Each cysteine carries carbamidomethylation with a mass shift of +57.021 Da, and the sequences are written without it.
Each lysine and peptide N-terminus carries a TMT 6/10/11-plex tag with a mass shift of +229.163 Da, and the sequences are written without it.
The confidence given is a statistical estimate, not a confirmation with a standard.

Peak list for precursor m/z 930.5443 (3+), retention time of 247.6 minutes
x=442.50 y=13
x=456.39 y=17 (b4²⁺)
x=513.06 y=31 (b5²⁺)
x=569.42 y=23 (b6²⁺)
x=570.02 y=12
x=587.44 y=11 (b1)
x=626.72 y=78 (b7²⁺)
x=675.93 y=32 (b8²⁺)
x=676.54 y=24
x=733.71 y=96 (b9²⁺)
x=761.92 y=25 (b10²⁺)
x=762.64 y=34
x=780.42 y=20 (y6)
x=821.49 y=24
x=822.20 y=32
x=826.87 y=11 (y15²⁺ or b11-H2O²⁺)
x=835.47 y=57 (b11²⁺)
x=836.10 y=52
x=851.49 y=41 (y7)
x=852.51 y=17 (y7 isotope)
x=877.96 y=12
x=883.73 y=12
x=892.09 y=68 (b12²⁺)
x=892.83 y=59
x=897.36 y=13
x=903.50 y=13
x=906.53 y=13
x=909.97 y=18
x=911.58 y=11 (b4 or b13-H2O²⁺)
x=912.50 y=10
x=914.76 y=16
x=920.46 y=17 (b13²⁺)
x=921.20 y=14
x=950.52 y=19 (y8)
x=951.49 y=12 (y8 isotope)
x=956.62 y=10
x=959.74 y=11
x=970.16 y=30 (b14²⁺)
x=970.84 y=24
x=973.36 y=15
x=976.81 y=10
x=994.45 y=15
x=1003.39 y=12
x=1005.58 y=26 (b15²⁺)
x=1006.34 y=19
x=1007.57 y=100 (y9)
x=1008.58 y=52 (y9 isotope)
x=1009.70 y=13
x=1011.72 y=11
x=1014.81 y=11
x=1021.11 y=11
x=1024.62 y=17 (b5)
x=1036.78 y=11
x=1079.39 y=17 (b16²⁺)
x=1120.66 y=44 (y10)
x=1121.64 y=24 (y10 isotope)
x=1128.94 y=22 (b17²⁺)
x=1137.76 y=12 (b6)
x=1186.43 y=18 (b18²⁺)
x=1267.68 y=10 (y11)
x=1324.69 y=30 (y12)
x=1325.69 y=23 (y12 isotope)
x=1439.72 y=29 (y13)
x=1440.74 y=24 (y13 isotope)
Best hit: KPNLILNVDGFIGVAFVDMLR
Estimated confidence: very high, 99%
Mods: only the fixed ones
Error: +1.1 ppm
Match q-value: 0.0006
Protein match: ATP-citrate synthase (Acly, P16638)
Location: 1017-1037
Organism: Rattus norvegicus
Observed mass: 2788.611 Da

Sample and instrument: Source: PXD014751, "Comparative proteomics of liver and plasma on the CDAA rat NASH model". Origin (species): Rattus norvegicus. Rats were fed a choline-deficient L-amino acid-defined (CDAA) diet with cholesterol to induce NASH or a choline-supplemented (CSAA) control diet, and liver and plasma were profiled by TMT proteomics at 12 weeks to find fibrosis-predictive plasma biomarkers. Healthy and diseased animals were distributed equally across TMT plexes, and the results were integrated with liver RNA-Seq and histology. Experimental condition: strain: Han Wistar (RjHan:WI); time: 12 weeks on diet; diet: CDAA and CSAA animals mixed in one TMT plex. Digest: trypsin. These are CID spectra acquired on Orbitrap Fusion Lumos. MS2 resolution: low (0.5 m/z tolerance).